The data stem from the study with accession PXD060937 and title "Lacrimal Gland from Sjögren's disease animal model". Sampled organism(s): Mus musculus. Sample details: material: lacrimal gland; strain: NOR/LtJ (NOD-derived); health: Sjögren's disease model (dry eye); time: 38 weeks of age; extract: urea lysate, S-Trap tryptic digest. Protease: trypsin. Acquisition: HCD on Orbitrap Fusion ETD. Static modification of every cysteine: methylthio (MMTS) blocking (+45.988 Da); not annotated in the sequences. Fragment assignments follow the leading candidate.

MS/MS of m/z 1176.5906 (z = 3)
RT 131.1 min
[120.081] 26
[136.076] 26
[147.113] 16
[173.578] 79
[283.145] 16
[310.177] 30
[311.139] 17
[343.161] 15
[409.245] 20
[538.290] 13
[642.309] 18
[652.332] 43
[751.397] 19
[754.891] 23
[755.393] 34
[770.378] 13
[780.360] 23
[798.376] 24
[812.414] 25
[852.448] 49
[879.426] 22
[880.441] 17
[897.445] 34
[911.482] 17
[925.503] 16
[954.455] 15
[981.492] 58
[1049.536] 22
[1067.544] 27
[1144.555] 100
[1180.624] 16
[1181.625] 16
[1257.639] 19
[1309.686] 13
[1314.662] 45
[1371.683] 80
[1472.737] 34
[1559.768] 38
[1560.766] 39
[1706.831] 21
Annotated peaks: 120.081 F immonium | 136.076 Y immonium | 147.113 y1 | 283.145 a2 | 310.177 y2 | 311.139 b2 | 343.161 int(VNE) | 409.245 y3 | 538.290 y4 | 652.332 y5 | 751.397 y6 | 770.378 a7 | 780.360 b7-18 | 798.376 b7 | 852.448 y7 | 879.426 b8-18 | 897.445 b8 | 954.455 b9 | 981.492 y8 | 1049.536 b10-18 | 1067.544 b10 | 1144.555 y9 | 1180.624 b11 | 1181.625 b11 iso1 | 1257.639 y10 | 1309.686 b12 | 1314.662 y11 | 1371.683 y12 | 1472.737 y13 | 1559.768 y14 | 1560.766 y14 iso1 | 1706.831 y15
Sequences that fit:
1. YFTESGLVGLLEQAAELFSTGGLYETVNEVYK: 0.99
Modifications: none
Calculated monoisotopic mass: 3526.7395 Da
Matched intensity: 81%
Cleavages seen: 22 of 31
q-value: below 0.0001
Protein match: Dedicator of cytokinesis protein 8 (Dock8, Q8C147)
Position in protein: 1723-1754
Protein's organism: Mus musculus
Observed mass: 3526.750 Da